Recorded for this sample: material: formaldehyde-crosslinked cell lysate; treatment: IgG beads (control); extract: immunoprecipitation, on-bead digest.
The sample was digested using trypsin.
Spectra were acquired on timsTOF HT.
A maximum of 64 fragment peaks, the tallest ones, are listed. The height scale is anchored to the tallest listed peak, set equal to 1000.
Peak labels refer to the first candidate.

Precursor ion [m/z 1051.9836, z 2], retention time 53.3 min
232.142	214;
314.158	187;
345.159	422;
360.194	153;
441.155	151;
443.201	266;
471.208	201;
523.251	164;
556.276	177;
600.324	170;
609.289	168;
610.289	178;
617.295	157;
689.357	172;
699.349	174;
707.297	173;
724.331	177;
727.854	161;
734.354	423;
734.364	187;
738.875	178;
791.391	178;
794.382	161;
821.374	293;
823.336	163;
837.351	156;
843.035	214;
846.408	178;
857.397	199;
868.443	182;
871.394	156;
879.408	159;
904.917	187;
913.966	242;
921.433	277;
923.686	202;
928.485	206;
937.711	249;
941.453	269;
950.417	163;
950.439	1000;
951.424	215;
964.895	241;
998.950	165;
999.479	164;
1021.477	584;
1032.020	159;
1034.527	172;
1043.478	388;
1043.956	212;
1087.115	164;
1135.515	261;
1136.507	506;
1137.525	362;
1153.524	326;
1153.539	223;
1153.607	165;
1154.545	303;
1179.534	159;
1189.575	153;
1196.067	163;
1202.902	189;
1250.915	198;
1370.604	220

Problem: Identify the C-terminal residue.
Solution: It is arginine (R).

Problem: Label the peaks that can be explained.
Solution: 232.142 = y2 +GR | 360.194 = y3 +Q | 610.289 = y5 +SY | 724.331 = y6 +N | 950.439 = y8 +PE | 1021.477 = y9 +A | 1135.515 = y10 +N | 345.159 = b3 +NMV | 734.354 = b6 +EFI | 821.374 = b7 +S | 1153.539 = b10 +FNA | 707.297 = y6-NH3 | 871.394 = y15-NH3 2+ | 951.424 = b8-NH3 | 1136.507 = b10-NH3 | 1043.478 = p-NH3 2+ | 1154.545 = b10 isotope

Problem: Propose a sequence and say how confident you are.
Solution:
* NMVEFISFNAPENSYQGR	99%

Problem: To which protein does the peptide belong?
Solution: Uncharacterized protein (NEF87_002897, A0ABY6HW77), residues 765 to 782.

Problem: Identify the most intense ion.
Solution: m/z 950.439 is due to y8, that is, the last 8 residues (PENSYQGR), charge 1+.